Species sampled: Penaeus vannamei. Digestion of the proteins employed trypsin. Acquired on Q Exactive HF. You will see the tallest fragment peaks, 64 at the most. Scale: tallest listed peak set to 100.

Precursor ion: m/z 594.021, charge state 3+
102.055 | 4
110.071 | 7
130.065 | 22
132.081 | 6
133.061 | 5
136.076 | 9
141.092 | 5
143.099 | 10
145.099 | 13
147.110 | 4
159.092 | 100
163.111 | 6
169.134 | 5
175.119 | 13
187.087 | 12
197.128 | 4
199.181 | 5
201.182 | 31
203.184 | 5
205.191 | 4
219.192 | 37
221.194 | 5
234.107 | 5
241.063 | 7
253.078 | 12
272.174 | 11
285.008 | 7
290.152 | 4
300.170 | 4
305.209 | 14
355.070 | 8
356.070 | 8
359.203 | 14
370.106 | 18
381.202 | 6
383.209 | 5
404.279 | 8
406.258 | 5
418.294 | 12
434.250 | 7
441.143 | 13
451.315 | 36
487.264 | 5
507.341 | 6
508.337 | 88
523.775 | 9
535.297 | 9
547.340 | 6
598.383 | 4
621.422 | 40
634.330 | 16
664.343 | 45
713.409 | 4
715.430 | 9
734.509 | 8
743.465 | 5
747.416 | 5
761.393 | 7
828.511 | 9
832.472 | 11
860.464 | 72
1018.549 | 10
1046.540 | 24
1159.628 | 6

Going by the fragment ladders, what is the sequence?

The neutral mass of the precursor (m/z 594.021, 3+) is 1779.041 Da.

From the C-terminus, the y series, with water plus one proton (19.018) as its origin:
y1 451.315: +432.297 = K(+304.21)
y2 508.337: +57.022 = G
y3 621.422: +113.085 = L/I
y4 734.509: +113.087 = L/I
Between the last y ion and the whole peptide (MH+): 1045.54 = a gap, left open

b ladder from the N-terminus, baseline proton = 1.007:
b1 406.258: +405.251 = T with the terminal +304.21
b2 535.297: +129.039 = E
b3 664.343: +129.046 = E
b4 761.393: +97.050 = P
b5 860.464: +99.071 = V
b6 1046.540: +186.076 = W
b7 1159.628: +113.088 = L/I
Gap from the last b ion to MH+ - H2O: 602.41 = a gap, left open

The peptide in the match is [iTRAQ8plex]-TEEPVWLLGK[iTRAQ8plex], at 1779.039 Da by calculation. Caveat: nothing in these steps tells L from I.

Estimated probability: 0.99
Fragment matches:
immonium E	102.055
immonium W	159.092
int(PV-CO)	169.134
int(PV)	197.128
int(WL-CO)	272.174
int(WL)	300.170
cleaved tag	305.209
int(PVW)	383.209
b_1	406.258
y_1	451.315
y_2	508.337
b_2	535.297
y_3	621.422
b_3	664.343
y_4	734.509
b_4	761.393
a_5	832.472
b_5	860.464
a_6	1018.549
b_6	1046.540
b_7	1159.628